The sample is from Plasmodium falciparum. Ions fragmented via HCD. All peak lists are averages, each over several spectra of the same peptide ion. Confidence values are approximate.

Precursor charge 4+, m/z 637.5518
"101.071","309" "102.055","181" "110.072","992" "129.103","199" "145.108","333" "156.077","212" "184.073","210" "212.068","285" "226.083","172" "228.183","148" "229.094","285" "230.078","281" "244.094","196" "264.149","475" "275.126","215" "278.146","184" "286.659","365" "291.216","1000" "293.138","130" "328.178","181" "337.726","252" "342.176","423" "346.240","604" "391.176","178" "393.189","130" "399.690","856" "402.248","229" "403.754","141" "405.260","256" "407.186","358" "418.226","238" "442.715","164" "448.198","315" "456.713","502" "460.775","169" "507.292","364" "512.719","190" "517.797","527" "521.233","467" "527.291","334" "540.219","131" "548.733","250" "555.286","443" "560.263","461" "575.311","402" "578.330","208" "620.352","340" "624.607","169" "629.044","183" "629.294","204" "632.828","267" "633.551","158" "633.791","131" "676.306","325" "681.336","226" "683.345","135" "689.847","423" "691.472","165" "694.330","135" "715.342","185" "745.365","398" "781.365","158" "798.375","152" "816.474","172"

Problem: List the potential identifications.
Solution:
1) [iTRAQ4plex]-LC[Carbamidomethyl]HQDNEQNDDNNDQK[iTRAQ4plex]K[iTRAQ4plex] (confidence 99%)

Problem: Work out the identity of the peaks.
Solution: 291.216 y1, 691.472 y3, 346.240 y3²⁺, 403.754 y4²⁺, 460.775 y5²⁺, 517.797 y6²⁺, 575.311 y7²⁺, 632.828 y8²⁺, 689.847 y9²⁺, 418.226 b2, 555.286 b3, 278.146 b3²⁺, 683.345 b4, 342.176 b4²⁺, 798.375 b5, 399.690 b5²⁺, 456.713 b6²⁺, 521.233 b7²⁺, 337.726 y3-NH3²⁺, 681.336 y9-NH3²⁺, 745.365 y10-NH3²⁺, 391.176 b5-NH3²⁺, 448.198 b6-NH3²⁺, 512.719 b7-NH3²⁺, 527.291 a3, 229.094 NN internal, 230.078 DN internal, 244.094 QD internal, 101.071 immonium Q, 102.055 immonium E, 110.072 immonium H, 145.108 whole tag